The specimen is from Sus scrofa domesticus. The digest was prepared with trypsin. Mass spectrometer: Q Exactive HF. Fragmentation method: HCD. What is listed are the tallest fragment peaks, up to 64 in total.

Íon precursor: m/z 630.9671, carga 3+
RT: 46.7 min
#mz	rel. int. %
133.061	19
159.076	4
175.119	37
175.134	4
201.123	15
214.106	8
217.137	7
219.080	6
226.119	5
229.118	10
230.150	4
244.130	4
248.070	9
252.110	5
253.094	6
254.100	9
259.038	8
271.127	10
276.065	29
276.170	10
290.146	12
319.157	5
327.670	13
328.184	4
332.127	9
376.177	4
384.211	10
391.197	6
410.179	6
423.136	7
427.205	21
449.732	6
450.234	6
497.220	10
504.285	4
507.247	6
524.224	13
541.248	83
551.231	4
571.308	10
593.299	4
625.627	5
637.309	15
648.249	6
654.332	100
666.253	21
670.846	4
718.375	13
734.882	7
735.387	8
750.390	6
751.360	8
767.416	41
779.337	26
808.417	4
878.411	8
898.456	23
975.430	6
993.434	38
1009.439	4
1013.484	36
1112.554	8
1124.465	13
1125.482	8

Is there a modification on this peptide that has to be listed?
Yes, this peptide has carbamidomethylation on C2.

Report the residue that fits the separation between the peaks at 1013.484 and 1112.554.
Taking the difference yields 99.070, in agreement with valine (V), residue mass 99.068.

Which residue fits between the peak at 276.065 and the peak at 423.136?
A difference of 147.071 is observed; it matches phenylalanine (F), residue mass 147.068.

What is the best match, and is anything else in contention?
DC(cam)FKDLVDMLLNHDR
Estimated confidence: confident, 99%
Other contenders: n/a

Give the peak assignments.
175.119 [y1+], 201.123 [int(DL-CO)], 214.106 [y3++], 229.118 [int(DL)], 244.130 [int(KD)], 248.070 [a2+], 252.110 [int(NH)], 253.094 [int(HD)], 271.127 [y4++], 276.065 [b2+], 276.170 [int(FK)], 290.146 [y2+], 319.157 [y5-NH3++], 327.670 [y5++], 384.211 [y6++], 391.197 [int(FKD)], 410.179 [y3-NH3+], 423.136 [b3+], 427.205 [y3+], 449.732 [y7++], 450.234 [y7++ 13C], 497.220 [b8++], 504.285 [int(FKDL)], 507.247 [y8++], 524.224 [y4-NH3+], 541.248 [y4+], 551.231 [b4+], 637.309 [y5-NH3+], 648.249 [b5-H2O+], 654.332 [y5+], 666.253 [b5+], 734.882 [y12++], 735.387 [y12++ 13C], 750.390 [y6-NH3+], 767.416 [y6+], 779.337 [b6+], 808.417 [y13++], 878.411 [b7+], 898.456 [y7+], 975.430 [b8-H2O+], 993.434 [b8+], 1013.484 [y8+], 1112.554 [y9+], 1124.465 [b9+]

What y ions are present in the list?
y1, y2, y3, y4, y5, y6, y7, y8, y9, y12 and y13.

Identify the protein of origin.
Alpha-1,4 glucan phosphorylase (PYGB, A0A5G2QWP3), residues 762 to 776; it is shared, with other genes numbering 14.

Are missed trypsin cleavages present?
The number of missed sites is 1: after K4.

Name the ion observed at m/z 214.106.
m/z: 214.106 | Ion: y3++ | Description: the last 3 residues (HDR), charge 2+